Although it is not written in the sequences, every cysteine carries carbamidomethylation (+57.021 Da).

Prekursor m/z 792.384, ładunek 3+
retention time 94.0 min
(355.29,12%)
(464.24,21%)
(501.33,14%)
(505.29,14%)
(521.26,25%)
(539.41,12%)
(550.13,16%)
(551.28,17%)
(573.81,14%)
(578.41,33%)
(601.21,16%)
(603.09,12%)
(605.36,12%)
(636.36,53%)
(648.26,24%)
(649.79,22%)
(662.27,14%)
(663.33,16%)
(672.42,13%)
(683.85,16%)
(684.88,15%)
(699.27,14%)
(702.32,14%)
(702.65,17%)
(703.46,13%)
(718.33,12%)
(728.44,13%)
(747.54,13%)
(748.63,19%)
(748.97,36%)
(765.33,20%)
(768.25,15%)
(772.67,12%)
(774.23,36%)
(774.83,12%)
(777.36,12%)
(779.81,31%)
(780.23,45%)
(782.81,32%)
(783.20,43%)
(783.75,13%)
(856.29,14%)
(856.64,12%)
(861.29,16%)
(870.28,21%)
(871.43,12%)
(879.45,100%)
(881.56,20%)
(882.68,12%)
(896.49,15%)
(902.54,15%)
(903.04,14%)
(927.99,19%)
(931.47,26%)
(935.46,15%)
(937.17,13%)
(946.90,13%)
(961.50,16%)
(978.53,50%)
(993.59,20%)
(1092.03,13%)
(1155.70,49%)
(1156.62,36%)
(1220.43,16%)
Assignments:
mz,ion
464.24,y4
521.26,y5 +G
636.36,y6 +D
765.33,y7 +E
879.45,y8 +N
978.53,y9 +V
539.41,y10++ +V
683.85,y12++ +CE
946.90,y17++
355.29,b4
896.49,b9
505.29,b10++ +L
649.79,b12++ +CE
748.97,b14++ +VV
927.99,b17++ +NED
1092.03,b21-H2O++
Best hit: LAGLKPCGVLCEVVNEDGSMAR [99%]
Elemental formula: C98H167N29O33S3
Calculated mass: 2374.1443 Da
Share of listed intensity explained: 33%
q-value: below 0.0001
Source protein: 3,4-dihydroxy-2-butanone 4-phosphate synthase (AB1Y20_000164, A0AB34K7F1)
Location: 161-182
Protein's organism: Prymnesium parvum

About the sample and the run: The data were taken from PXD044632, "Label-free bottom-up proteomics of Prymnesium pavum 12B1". The sample derives from Prymnesium parvum. Sample details: strain: 12B1; material: lyophilized cell pellet; extract: tryptic peptides (urea/SDS lysate). The peptides result from digestion with trypsin. The fragmentation method was CID, and the measurements were made on Orbitrap Fusion. MS2 resolution: low (0.5 m/z tolerance).